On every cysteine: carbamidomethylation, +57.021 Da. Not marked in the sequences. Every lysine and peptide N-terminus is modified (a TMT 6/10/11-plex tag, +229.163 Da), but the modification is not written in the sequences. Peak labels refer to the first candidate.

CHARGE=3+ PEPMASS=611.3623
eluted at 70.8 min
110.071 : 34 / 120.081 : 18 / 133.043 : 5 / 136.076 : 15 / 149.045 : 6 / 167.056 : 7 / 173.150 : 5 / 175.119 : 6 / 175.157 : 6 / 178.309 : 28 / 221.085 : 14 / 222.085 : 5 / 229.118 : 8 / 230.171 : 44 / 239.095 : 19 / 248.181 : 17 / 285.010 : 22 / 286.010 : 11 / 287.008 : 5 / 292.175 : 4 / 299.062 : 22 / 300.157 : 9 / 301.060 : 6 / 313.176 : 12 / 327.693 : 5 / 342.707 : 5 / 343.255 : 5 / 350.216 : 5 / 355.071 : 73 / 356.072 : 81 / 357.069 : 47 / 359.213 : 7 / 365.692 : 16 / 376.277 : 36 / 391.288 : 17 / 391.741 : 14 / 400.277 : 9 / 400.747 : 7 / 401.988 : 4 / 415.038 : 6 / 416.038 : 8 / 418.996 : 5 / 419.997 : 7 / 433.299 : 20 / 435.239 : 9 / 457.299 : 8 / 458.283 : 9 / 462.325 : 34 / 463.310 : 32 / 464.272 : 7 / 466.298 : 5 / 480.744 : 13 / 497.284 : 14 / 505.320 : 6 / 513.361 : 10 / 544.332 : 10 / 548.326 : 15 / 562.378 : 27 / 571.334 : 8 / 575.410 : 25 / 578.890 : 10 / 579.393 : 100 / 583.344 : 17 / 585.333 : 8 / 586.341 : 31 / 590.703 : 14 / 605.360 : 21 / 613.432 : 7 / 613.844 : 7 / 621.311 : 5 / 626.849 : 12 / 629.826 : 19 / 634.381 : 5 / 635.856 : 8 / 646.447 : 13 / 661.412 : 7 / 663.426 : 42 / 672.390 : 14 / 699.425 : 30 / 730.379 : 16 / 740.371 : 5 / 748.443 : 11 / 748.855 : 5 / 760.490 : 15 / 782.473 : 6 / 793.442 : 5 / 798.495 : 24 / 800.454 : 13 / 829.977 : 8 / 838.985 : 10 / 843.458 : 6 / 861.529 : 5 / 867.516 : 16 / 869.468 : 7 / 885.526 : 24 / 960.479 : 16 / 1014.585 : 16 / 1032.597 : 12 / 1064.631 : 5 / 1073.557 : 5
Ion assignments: 376.277 is y1; 463.310 is y2; 562.378 is y3; 663.426 is y4; 400.747 is y5++; 359.213 is b1; 458.283 is b2; 586.341 is b3; 699.425 is b4; 798.495 is b5; 885.526 is b6; 1032.597 is b7; 585.333 is b8++; 635.856 is b9++; 782.473 is y5-H2O; 391.741 is y5-H2O++; 867.516 is b6-H2O; 1014.585 is b7-H2O; 626.849 is b9-H2O++; 605.360 is precursor-H2O+++; 110.071 is imm H; 120.081 is imm F; 230.171 is tag ion
Interpretation: EVQLVSFHTVSK
Chance of being right: 0.99
Monoisotopic mass: 1831.0609 Da | Intensity explained: 31% | Protein's organism: Arabidopsis thaliana | Precursor neutral mass: 1831.065 Da

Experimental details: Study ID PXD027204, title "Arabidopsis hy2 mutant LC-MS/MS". Taxon: Arabidopsis thaliana. The sample: strain: Col-4; material: seedlings; genotype: wild type; medium: half-strength Murashige and Skoog, 1% sucrose, agar; fraction: 5. Protease: trypsin. Data were collected with HCD fragmentation on Orbitrap Fusion Lumos.